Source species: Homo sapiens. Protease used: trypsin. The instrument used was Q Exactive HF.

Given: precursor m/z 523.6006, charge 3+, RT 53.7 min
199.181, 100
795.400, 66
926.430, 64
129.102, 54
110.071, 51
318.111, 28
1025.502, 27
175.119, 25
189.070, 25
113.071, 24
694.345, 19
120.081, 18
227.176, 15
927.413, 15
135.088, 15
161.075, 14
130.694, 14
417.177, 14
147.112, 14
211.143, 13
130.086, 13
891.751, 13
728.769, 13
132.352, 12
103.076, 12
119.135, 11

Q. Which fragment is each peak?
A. y1 +R 175.12, y5 694.35, y6 +T 795.40, y7 +M 926.43, y8 +V 1025.50, b2 +IL 227.18, a2 199.18, int(GM-CO) 161.08, int(GM) 189.07, int(GME) 318.11, int(GMEV) 417.18, immonium F 120.08

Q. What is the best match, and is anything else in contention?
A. ILGMEVMTFKEDR, probability 99%

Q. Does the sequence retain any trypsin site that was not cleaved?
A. 1, located after K10.

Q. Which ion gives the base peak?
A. What appears at m/z 199.181 is a2, namely the first 2 residues (IL), charge 1+, minus CO.

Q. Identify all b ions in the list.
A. b2.